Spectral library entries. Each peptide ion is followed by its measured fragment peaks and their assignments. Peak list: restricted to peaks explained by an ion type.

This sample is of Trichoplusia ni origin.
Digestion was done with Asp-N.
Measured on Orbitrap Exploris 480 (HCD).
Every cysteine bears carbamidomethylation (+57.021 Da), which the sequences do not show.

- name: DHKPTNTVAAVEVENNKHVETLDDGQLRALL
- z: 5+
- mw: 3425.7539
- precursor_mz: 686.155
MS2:
132.102(72) <y1+>
143.118(16) <internal-VA-CO>
171.113(19) <internal-VA>
201.123(24) <internal-TV>
225.098(14) <a2+>
229.118(26) <internal-VE>
242.150(17) <internal-QL>
253.093(97) <b2+>
371.194(15) <internal-AAVE>
381.188(29) <b3+>
388.688(56) <b7-H2O++>
389.182(32) <b7-NH3++>
397.693(31) <b7++>
438.221(31) <b8-H2O++>
447.228(30) <b8++>
472.325(43) <y4+>
473.741(15) <b9-H2O++>
482.746(30) <b9++>
509.260(17) <b10-H2O++>
518.265(60) <b10++>
567.799(25) <b11++>
579.292(15) <b5+>
585.409(100) <y5+>
623.314(17) <b12-H2O++>
632.320(49) <b12++>
713.468(29) <y6+>
770.489(68) <y7+>
794.378(19) <b7+>
845.450(12) <y23+++>
845.781(21) <y23+++ M+1>
885.517(60) <y8+>
893.448(14) <b8+>
983.522(12) <y9-NH3+>
1000.543(86) <y9+>
1024.532(13) <y18-NH3++>
1033.039(14) <y18++>
1035.524(22) <b10+>
1113.628(16) <y10+>
1214.677(20) <y11+>
Reliability: 0.99

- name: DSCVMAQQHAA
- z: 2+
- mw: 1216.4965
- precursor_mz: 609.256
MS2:
133.043(100) <Imm-C(cam)>
175.072(15) <a2+>
203.067(10) <b2+>
298.151(57) <y3+>
345.086(65) <b3-H2O+>
347.141(14) <internal-SCV>
363.098(43) <b3+>
409.184(17) <y4-NH3+>
426.209(13) <y4+>
537.239(14) <y5-NH3+>
554.267(19) <y5+>
625.307(49) <y6+>
756.345(73) <y7+>
855.417(39) <y8+>
Reliability: 0.99

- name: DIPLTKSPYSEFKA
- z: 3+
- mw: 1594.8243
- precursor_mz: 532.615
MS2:
120.081(7) <Imm-F>
183.113(9) <y3++>
200.139(2) <y2-H2O+>
201.123(100) <a2+>
218.150(6) <y2+>
229.119(19) <b2+>
312.192(2) <internal-PLT>
365.219(2) <y3+>
456.579(6) <y12+++>
581.295(4) <y5+>
684.365(3) <y12++>
841.412(7) <y7+>
928.447(6) <y8+>
1157.586(3) <y10+>
Reliability: 0.99

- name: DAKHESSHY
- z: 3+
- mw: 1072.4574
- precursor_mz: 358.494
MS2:
136.076(100) <Imm-Y>
159.077(39) <a2+>
182.081(36) <y1+>
187.071(8) <b2+>
197.104(5) <internal-SH-CO>
200.139(5) <internal-AK>
225.098(10) <internal-SH>
226.616(9) <b4++>
267.109(8) <internal-HE>
294.121(4) <internal-SSH-H2O>
312.130(8) <internal-SSH>
319.141(19) <y2+>
320.151(25) <y8+++>
380.157(34) <y6++>
406.173(12) <y3+>
434.215(14) <b4-H2O+>
435.691(4) <y7-NH3++>
441.173(10) <internal-HESS>
444.204(20) <y7++>
446.699(5) <b8++>
479.722(7) <y8++>
493.205(18) <y4+>
604.237(9) <y5-H2O+>
622.246(19) <y5+>
650.292(4) <b6-H2O+>
759.306(21) <y6+>
Reliability: 0.99